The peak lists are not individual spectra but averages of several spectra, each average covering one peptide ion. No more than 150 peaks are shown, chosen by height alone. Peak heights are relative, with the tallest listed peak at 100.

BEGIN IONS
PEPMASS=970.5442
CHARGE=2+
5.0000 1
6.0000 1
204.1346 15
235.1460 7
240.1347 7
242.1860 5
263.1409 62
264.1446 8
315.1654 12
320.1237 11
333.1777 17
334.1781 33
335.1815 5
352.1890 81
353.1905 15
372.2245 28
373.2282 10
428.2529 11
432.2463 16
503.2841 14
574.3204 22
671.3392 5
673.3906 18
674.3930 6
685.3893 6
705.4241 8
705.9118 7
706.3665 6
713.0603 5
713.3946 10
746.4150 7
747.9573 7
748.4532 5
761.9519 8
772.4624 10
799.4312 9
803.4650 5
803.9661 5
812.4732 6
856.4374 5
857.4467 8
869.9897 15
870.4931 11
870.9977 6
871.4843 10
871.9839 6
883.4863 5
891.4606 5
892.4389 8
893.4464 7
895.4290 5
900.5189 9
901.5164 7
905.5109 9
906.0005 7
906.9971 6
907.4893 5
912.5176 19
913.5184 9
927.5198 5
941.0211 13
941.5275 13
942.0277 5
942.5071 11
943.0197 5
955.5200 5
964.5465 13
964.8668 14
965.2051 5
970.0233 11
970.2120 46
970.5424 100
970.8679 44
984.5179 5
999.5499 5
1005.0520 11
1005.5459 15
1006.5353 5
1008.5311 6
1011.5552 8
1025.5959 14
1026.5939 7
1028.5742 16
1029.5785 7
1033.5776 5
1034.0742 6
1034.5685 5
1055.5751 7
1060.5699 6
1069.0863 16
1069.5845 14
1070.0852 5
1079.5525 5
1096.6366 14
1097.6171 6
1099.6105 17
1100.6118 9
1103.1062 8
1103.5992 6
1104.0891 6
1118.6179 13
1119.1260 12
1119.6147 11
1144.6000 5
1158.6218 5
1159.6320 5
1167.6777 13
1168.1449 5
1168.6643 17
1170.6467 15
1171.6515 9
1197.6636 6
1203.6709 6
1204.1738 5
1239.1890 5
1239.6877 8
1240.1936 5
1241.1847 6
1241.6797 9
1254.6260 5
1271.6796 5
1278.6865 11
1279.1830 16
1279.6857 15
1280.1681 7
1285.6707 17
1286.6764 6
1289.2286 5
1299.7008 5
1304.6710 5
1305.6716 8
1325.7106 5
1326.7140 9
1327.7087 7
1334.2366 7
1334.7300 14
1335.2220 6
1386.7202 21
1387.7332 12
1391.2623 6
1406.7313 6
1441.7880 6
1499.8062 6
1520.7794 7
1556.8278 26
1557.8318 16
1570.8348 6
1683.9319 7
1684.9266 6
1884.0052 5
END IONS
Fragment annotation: 970.5424 is precursor^2, 1556.8278 is y16, 574.3204 is y6, 1386.7202 is y14, 912.5176 is b10, 673.3906 is y7, 333.1777 is y3, 1099.6105 is y11, 1285.6707 is y13, 1028.5742 is y10, 432.2463 is y4, 1557.8318 is y16+i, 1170.6467 is y12, 204.1346 is y2, 503.2841 is y5, 1387.7332 is y14+i, 315.1654 is y3-H2O, 772.4624 is y8, 1171.6515 is y12+i, 900.5189 is y9, 1100.6118 is y11+i, 913.5184 is b10+i, 1011.5552 is y10-NH3, 901.5164 is y9+i, 1029.5785 is y10+i, 746.4150 is b16-NH3^2, 1286.6764 is y13+i, 674.3930 is y7+i, 1499.8062 is y15, 883.4863 is y9-NH3
Top hit: IAAKGLTDAAQQVVAAVEGK
Est. probability: 0.99
Also possible: nothing close
Formula: C84H146N24O28
Monoisotopic mass: 1939.0738 Da
Matched intensity: 29%
Bonds covered: 15 of 19
Source protein: Succinate--CoA ligase [ADP-forming] subunit beta (sucC, P0A836)
Order not fixed by the main ion series: I1-K4, G19-K20

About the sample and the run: Sample organism: Escherichia coli. Fragment ions were generated by HCD.